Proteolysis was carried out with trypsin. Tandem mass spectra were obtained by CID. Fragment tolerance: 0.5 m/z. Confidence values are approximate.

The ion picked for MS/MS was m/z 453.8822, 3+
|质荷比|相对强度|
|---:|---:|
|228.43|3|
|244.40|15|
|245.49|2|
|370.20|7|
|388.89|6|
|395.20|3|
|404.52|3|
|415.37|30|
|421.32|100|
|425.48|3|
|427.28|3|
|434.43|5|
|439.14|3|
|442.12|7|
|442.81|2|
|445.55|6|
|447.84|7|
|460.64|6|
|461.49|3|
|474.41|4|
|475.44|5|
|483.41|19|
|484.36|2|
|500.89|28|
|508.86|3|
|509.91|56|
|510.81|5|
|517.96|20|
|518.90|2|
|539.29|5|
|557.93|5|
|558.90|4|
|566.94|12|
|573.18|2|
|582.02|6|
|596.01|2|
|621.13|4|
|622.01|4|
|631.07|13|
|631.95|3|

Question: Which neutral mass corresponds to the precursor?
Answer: 1358.625 Da, the result of (m/z minus 1.00728) times 3.

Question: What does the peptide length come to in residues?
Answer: A total of 11 residues.

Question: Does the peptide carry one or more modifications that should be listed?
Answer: Yes. The peptide carries the following: phosphorylation on S3 and phosphorylation on S9.

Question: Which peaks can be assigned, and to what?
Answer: y2+ 244.40, b3+ 395.20, parent-H3PO4+++ 421.32, y8++ 483.41, b9-H3PO4++ 509.91, y9-H3PO4++ 517.96, y4+ 539.29, y9++ 566.94, y10++ 631.07

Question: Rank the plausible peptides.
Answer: VKS[Phospho]PETVKS[Phospho]PK
ID confidence: 98%
Next best: nothing close

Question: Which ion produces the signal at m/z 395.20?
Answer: m/z: 395.20 | Ion: b3+ | Description: the first 3 residues (VKS), charge 1+

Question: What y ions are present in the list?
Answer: y2, y4, y8, y9 and y10.

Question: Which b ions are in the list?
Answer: b3.

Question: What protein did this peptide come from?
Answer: Titin (Ttn, A2ASS6), residues 34462 to 34472.